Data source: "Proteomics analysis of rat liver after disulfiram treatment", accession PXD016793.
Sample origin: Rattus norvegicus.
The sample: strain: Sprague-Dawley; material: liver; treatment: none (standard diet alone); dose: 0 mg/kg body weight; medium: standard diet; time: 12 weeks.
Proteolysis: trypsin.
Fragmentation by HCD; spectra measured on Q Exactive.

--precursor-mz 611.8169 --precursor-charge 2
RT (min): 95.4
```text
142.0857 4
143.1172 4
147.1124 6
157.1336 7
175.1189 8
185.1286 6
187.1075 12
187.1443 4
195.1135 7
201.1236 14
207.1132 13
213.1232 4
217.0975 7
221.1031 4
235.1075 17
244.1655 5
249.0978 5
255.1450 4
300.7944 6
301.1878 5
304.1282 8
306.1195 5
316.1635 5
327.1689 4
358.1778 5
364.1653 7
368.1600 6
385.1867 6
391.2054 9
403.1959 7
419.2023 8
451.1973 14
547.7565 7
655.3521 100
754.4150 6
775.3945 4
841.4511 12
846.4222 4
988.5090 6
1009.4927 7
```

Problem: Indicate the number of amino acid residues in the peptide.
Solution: Its length is 11 residues.

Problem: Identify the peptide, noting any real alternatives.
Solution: FSFSVPTGQPR, probability 0.99

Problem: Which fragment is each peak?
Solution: {"y6": 655.3521, "b2": 235.1075, "b4-H2O": 451.1973, "a2": 207.1132, "y8": 841.4511, "int(SV)": 187.1075, "y1": 175.1189, "b2-H2O": 217.0975, "b3-H2O": 364.1653, "y7": 754.4150, "y2-NH3": 255.1450}